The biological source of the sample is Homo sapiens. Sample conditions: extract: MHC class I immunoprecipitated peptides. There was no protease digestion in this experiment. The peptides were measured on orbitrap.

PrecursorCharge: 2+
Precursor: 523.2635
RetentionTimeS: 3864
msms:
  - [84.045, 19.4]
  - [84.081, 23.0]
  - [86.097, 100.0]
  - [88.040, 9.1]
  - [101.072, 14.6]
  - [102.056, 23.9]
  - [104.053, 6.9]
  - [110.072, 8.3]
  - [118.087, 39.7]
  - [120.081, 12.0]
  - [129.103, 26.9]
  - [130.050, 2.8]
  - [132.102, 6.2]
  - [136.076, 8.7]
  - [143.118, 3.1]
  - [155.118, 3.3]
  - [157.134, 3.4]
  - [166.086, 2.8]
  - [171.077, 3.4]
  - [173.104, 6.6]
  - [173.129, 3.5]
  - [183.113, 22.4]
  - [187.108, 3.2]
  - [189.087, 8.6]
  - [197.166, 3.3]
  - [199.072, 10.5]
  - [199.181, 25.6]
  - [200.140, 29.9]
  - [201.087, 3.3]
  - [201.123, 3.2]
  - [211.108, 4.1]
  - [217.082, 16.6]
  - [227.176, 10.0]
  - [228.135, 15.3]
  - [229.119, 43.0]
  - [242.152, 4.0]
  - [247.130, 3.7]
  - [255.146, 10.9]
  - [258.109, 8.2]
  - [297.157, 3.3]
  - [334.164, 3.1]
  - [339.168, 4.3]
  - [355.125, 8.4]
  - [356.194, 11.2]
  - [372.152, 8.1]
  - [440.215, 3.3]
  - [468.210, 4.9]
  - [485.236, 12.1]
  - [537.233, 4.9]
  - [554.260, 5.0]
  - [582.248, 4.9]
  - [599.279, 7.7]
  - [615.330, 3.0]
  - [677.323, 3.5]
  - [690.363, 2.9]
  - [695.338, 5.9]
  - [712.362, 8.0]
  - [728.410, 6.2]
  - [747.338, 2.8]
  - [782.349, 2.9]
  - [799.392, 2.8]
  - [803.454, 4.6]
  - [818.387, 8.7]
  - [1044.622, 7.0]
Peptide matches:
#1 NLQENLSEV | almost certain, 99%
Molecular formula: C43H72N12O18 | Monoisotopic mass: 1044.5088 Da | Error: +3.5 ppm | Share of listed intensity explained: 65% | Source protein: CAP-Gly domain-containing linker protein 1 (CLIP1, P30622) | Location: 834-842 | Taxon: Homo sapiens | Precursor neutral mass: 1044.512 Da | Order taken from the database: N1-L2
Peak annotations: {"imm E-H2O": 84.045, "imm L/I": 86.097, "imm Q": 101.072, "imm E": 102.056, "y1": 118.087, "internal LS-CO": 173.129, "internal LS-H2O": 183.113, "internal SE-CO": 189.087, "internal SE-H2O": 199.072, "a2": 200.140, "internal LS": 201.123, "b2-NH3": 211.108, "internal SE": 217.082, "b2": 228.135, "y2-H2O": 229.119, "internal LQ": 242.152, "y2": 247.130, "internal QE": 258.109, "y3": 334.164, "b3-NH3": 339.168, "b3": 356.194, "internal QEN": 372.152, "b4-NH3": 468.210, "b4": 485.236, "b5-NH3": 582.248, "b5": 599.279, "b6-NH3": 695.338, "b6": 712.362, "b7": 799.392, "y7": 818.387}